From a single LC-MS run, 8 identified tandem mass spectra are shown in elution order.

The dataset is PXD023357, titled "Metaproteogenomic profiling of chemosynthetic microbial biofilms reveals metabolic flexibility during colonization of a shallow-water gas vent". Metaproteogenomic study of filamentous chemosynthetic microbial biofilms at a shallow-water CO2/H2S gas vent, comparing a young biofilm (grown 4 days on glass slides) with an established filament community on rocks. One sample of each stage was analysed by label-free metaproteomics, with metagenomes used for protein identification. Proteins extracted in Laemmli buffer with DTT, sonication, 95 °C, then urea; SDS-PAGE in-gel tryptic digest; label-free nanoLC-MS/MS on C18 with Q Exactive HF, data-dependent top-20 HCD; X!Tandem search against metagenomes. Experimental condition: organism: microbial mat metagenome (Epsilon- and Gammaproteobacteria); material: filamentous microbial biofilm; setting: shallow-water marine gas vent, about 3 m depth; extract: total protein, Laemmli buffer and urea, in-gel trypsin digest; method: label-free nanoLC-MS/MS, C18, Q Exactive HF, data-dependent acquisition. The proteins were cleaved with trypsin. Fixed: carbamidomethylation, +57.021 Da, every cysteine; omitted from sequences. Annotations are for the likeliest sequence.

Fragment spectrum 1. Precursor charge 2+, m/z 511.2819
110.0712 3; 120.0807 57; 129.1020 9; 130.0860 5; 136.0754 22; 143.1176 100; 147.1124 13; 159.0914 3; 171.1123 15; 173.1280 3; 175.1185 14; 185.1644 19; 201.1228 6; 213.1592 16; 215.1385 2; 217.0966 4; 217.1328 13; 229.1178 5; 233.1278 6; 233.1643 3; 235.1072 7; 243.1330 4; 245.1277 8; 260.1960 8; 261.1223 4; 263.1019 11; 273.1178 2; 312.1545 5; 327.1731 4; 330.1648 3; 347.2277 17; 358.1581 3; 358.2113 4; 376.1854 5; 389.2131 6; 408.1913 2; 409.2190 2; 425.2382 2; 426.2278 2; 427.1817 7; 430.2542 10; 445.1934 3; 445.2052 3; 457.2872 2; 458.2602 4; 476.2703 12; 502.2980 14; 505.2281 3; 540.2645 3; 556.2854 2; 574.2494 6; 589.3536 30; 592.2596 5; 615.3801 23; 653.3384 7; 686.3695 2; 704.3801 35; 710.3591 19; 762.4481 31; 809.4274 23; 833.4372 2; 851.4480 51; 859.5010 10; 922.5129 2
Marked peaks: 147.11 y(1) | 260.20 y(2) | 347.23 y(3) | 476.27 y(4) | 589.35 y(5) | 704.38 y(6) | 851.45 y(7) | 426.23 y(7) 2+ | 171.11 b(2) | 129.10 y(1)-H2O | 130.09 y(1)-NH3 | 458.26 y(4)-H2O | 686.37 y(6)-H2O | 833.44 y(7)-H2O | 143.12 a(2) | 173.13 SI-CO internal | 201.12 SI internal | 215.14 IE-CO internal | 229.12 DI internal | 235.11 FD-CO internal | 243.13 IE internal | 263.10 FD internal | 312.15 IES-H2O internal | 330.16 IES internal | 358.16 DIE internal | 376.19 IFD internal | 445.19 DIES internal | 505.23 FDIE internal | 120.08 Imm-F
Matches:
1) GIFDIESIK, very high, 99%
Intensity explained: 58%; Precursor neutral mass: 1020.549 Da
Further peaks fit a co-eluting peptide: VLVGPFFSR (2+, m/z 511.30): 175.12 y(1) | 213.16 b(2) | 409.22 y(3) | 556.29 y(4) | 653.34 y(5) | 710.36 y(6) | 809.43 y(7) | 922.51 y(8)

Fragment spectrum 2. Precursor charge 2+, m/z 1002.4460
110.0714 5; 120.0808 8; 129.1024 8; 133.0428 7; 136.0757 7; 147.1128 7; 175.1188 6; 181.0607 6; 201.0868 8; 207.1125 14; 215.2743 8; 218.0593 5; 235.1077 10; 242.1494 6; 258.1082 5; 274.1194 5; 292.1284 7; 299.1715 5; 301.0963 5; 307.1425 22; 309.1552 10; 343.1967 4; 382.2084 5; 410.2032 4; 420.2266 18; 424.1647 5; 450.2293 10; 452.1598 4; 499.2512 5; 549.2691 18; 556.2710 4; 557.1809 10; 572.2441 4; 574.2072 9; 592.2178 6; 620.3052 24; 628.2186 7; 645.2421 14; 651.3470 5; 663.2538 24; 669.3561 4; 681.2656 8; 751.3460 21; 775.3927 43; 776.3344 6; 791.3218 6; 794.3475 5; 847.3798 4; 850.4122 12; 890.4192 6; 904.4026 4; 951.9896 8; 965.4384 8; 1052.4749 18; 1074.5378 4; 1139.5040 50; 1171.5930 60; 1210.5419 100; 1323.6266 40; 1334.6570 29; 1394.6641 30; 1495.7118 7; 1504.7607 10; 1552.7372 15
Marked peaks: 147.11 y(1) | 307.14 y(2) | 420.23 y(3) | 549.27 y(4) | 620.31 y(5) | 751.35 y(6) | 850.41 y(7) | 965.44 y(8) | 1052.47 y(9) | 1139.50 y(10) | 1210.54 y(11) | 1323.63 y(12) | 1394.66 y(13) | 1495.71 y(14) | 1552.74 y(15) | 235.11 b(2) | 292.13 b(3) | 452.16 b(4) | 681.27 b(7) | 794.35 b(8) | 129.10 y(1)-H2O | 274.12 b(3)-H2O | 592.22 b(6)-H2O | 663.25 b(7)-H2O | 776.33 b(8)-H2O | 847.38 b(9)-H2O | 207.11 a(2) | 424.16 a(4) | 201.09 AE internal | 218.06 GC internal | 343.20 GTAI internal | 120.08 Imm-F | 133.04 Imm-C(cam)
Matches:
1) SFGCGTAIASSDVMAELCK, very high, 99%
Intensity explained: 63%; Precursor neutral mass: 2002.877 Da

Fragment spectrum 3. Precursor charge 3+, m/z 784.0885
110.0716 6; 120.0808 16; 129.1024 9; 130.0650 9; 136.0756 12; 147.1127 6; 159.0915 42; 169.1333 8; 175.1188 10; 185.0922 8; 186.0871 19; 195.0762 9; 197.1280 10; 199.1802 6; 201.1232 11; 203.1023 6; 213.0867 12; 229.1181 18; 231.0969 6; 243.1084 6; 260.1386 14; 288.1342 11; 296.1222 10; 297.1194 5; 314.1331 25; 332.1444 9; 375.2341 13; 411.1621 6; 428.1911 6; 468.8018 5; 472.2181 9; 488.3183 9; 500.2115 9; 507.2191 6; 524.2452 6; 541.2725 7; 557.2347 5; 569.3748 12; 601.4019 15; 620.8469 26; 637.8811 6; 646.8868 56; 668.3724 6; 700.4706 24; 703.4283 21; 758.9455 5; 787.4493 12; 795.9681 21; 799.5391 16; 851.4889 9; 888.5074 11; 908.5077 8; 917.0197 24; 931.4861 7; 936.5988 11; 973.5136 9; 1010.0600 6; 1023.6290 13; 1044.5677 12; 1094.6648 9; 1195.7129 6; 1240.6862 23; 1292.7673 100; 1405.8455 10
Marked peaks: 175.12 y(1) | 375.23 y(3) | 488.32 y(4) | 601.40 y(5) | 700.47 y(6) | 799.54 y(7) | 936.60 y(8) | 468.80 y(8) 2+ | 1023.63 y(9) | 1094.66 y(10) | 1195.71 y(11) | 1292.77 y(12) | 646.89 y(12) 2+ | 1405.85 y(13) | 703.43 y(13) 2+ | 795.97 y(15) 2+ | 888.51 y(17) 2+ | 917.02 y(18) 2+ | 1010.06 y(19) 2+ | 231.10 b(2) | 332.14 b(3) | 637.88 y(12)-H2O 2+ | 758.95 y(14)-NH3 2+ | 787.45 y(15)-NH3 2+ | 851.49 y(16)-NH3 2+ | 908.51 y(18)-NH3 2+ | 213.09 b(2)-H2O | 314.13 b(3)-H2O | 500.21 b(4)-H2O | 557.23 b(5)-H2O | 203.10 a(2) | 186.09 GQ internal | 201.12 LS internal | 243.11 GGQ internal | 260.14 TW-CO internal | 288.13 TW internal | 110.07 Imm-H | 159.09 Imm-W
Matches:
1) ETTWGGQGQLPTASHVVLILSR, very high, 99%
Intensity explained: 70%; Precursor neutral mass: 2349.244 Da

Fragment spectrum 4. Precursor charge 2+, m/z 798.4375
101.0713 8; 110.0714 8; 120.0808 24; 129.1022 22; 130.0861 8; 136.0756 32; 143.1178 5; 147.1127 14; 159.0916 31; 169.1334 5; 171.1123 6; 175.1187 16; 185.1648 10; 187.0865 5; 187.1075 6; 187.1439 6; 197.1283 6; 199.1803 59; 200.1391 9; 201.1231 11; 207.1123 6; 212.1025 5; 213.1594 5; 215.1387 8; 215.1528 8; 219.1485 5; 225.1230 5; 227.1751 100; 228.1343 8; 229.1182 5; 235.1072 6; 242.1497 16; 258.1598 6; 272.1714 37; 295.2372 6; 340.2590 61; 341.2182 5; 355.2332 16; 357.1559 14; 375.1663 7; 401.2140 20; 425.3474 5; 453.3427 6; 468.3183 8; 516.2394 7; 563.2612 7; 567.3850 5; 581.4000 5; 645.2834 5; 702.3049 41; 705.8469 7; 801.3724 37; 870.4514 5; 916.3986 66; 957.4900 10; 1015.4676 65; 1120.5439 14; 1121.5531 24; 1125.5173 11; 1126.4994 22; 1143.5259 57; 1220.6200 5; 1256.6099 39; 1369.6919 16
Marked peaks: 175.12 y(1) | 272.17 y(2) | 401.21 y(3) | 516.24 y(4) | 645.28 y(5) | 702.30 y(6) | 801.37 y(7) | 916.40 y(8) | 1015.47 y(9) | 1143.53 y(10) | 1256.61 y(11) | 1369.69 y(12) | 227.18 b(2) | 340.26 b(3) | 453.34 b(4) | 581.40 b(5) | 1125.52 y(10)-H2O | 1126.50 y(10)-NH3 | 563.26 y(10)-H2O 2+ | 199.18 a(2) | 425.35 a(4) | 200.14 QV-CO internal | 228.13 QV internal | 242.15 LQ internal | 341.22 LQV internal | 355.23 LLQ internal | 468.32 LLLQ internal | 101.07 Imm-Q
Matches:
1) LLLLQVDVGEDEPR, very high, 99%
Intensity explained: 68%; Precursor neutral mass: 1594.860 Da

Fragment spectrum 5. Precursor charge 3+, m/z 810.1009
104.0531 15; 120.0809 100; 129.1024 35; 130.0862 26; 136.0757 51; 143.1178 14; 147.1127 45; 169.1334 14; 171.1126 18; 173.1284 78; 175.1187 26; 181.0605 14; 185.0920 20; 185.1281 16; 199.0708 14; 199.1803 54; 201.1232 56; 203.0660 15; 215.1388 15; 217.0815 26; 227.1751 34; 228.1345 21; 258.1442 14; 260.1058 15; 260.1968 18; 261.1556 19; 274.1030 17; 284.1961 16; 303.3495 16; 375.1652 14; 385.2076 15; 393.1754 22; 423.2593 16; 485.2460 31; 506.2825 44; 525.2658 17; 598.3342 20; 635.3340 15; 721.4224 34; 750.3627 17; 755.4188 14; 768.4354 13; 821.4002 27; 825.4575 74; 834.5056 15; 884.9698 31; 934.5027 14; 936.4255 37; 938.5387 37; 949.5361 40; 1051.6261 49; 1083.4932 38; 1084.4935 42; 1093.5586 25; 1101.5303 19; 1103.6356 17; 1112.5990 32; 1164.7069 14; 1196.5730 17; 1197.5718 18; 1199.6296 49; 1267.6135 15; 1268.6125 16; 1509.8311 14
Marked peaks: 147.11 y(1) | 261.16 y(2) | 485.25 y(4) | 598.33 y(5) | 768.44 y(7) | 825.46 y(8) | 938.54 y(9) | 1051.63 y(10) | 1164.71 y(11) | 1509.83 y(15) | 755.42 y(15) 2+ | 884.97 y(17) 2+ | 934.50 y(18) 2+ | 201.12 b(2) | 129.10 y(1)-H2O | 130.09 y(1)-NH3 | 385.21 b(4)-H2O | 173.13 a(2) | 228.13 LGG internal | 258.14 SAV internal | 284.20 LLG internal | 104.05 Imm-M
Matches:
1) SLTTSAVMQSGNSILLGGIISHNK, very high, 99%
Intensity explained: 38%; Precursor neutral mass: 2427.281 Da

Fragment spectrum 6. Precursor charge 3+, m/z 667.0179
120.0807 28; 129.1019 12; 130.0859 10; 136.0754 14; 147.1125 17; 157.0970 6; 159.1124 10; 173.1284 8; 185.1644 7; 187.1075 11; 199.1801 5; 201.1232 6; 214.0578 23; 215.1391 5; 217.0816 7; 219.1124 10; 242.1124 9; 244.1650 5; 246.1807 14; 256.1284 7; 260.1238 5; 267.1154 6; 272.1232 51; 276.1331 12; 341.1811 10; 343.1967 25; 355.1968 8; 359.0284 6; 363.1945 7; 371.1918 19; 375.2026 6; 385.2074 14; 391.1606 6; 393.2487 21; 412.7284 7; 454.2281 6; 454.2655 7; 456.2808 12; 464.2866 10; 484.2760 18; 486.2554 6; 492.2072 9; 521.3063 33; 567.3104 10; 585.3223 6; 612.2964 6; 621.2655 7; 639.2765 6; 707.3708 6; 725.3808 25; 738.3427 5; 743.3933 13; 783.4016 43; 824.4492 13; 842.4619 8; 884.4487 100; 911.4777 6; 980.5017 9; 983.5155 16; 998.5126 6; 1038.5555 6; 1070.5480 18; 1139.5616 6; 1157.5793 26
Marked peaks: 147.11 y(1) | 246.18 y(2) | 393.25 y(3) | 464.29 y(4) | 521.31 y(5) | 783.40 y(7) | 884.45 y(8) | 983.52 y(9) | 1070.55 y(10) | 1157.58 y(11) | 157.10 b(2) | 272.12 b(3) | 371.19 b(4) | 484.28 b(5) | 585.32 b(6) | 743.39 b(8) | 842.46 b(9) | 130.09 y(1)-NH3 | 1139.56 y(11)-H2O | 567.31 b(6)-H2O | 725.38 b(8)-H2O | 824.45 b(9)-H2O | 911.48 b(10)-H2O | 998.51 b(11)-H2O | 129.10 a(2) | 343.20 a(4) | 456.28 a(5) | 159.11 VS-CO internal | 173.13 TV-CO internal | 187.11 VS internal | 201.12 TV internal | 215.14 IT internal | 217.08 TD internal | 219.11 AF internal | 242.11 TGT-H2O internal | 260.12 TGT internal | 276.13 FGA internal | 375.20 GAFV internal | 385.21 GDVI internal | 391.16 DFGA internal | 120.08 Imm-F
Matches:
1) VGDVITGTVSSVTDFGAFVK, very high, 99%
Intensity explained: 79%; Precursor neutral mass: 1998.032 Da

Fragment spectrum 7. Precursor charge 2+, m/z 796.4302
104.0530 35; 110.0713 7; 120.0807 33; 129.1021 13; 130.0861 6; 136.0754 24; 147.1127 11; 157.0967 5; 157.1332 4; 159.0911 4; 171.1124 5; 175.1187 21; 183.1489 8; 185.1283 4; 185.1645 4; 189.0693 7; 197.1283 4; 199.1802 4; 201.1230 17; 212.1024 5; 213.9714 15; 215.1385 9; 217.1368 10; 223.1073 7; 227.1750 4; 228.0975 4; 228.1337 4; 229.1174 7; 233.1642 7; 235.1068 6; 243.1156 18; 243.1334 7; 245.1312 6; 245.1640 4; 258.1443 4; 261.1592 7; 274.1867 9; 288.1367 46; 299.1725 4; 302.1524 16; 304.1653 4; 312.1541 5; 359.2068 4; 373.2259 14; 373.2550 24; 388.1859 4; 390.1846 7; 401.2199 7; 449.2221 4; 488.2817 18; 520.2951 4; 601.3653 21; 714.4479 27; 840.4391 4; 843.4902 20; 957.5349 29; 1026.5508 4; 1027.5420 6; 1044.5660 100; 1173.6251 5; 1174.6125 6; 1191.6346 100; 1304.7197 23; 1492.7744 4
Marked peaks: 175.12 y(1) | 274.19 y(2) | 373.26 y(3) | 488.28 y(4) | 601.37 y(5) | 714.45 y(6) | 843.49 y(7) | 957.53 y(8) | 1044.57 y(9) | 1191.63 y(10) | 1304.72 y(11) | 1492.77 y(13) | 157.10 b(2) | 288.14 b(3) | 401.22 b(4) | 1026.55 y(9)-H2O | 1027.54 y(9)-NH3 | 1173.63 y(10)-H2O | 1174.61 y(10)-NH3 | 129.10 a(2) | 373.23 a(4) | 189.07 GM internal | 199.18 II-CO internal | 201.12 ID-CO internal | 215.14 EI-CO internal | 217.14 ML-CO internal | 227.18 II internal | 229.12 ID internal | 233.16 LF-CO internal | 235.11 FS internal | 243.13 EI internal | 245.13 ML internal | 261.16 LF internal | 302.15 GML internal | 449.22 GMLF internal | 104.05 Imm-M | 120.08 Imm-F
Matches:
1) VGMLFSNEIIDVVR, very high, 99%
Intensity explained: 79%; Precursor neutral mass: 1590.846 Da

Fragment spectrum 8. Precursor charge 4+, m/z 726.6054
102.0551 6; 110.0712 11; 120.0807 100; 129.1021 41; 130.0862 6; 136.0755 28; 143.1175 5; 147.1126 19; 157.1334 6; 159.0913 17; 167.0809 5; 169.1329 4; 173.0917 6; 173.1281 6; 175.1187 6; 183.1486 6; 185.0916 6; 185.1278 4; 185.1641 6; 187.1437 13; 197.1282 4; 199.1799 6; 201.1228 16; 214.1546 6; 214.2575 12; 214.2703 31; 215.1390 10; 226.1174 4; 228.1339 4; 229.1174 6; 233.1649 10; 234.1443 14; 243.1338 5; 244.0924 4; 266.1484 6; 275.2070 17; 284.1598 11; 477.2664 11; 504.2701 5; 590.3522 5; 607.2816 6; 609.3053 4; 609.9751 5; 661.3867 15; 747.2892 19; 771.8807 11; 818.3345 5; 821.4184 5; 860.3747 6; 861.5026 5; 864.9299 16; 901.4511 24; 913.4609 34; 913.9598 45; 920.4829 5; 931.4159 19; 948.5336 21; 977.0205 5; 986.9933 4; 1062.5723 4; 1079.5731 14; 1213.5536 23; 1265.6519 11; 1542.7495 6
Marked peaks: 147.11 y(1) | 275.21 y(2) | 477.27 y(4) | 590.35 y(5) | 661.39 y(6) | 861.50 y(8) | 948.53 y(9) | 1079.57 y(10) | 1265.65 y(11) | 1542.75 y(13) | 771.88 y(13) 2+ | 821.42 y(14) 2+ | 864.93 y(15) 2+ | 913.46 y(16) 2+ | 609.31 y(16) 3+ | 986.99 y(17) 2+ | 244.09 b(2) | 129.10 y(1)-H2O | 130.09 y(1)-NH3 | 157.13 LA-CO internal | 167.08 PS-H2O internal | 173.13 SL-CO internal | 185.09 PS internal | 185.13 LA internal | 201.12 SL internal | 228.13 IN internal | 266.15 PSV-H2O internal | 284.16 PSV internal | 102.06 Imm-E | 120.08 Imm-F | 136.08 Imm-Y | 159.09 Imm-W | 913.96 y(16) 2+ iso1
Matches:
1) NENKINM[Oxidation]AFPSVYNWMSSLAISDKK, very high, 99%
Intensity explained: 64%; Precursor neutral mass: 2902.392 Da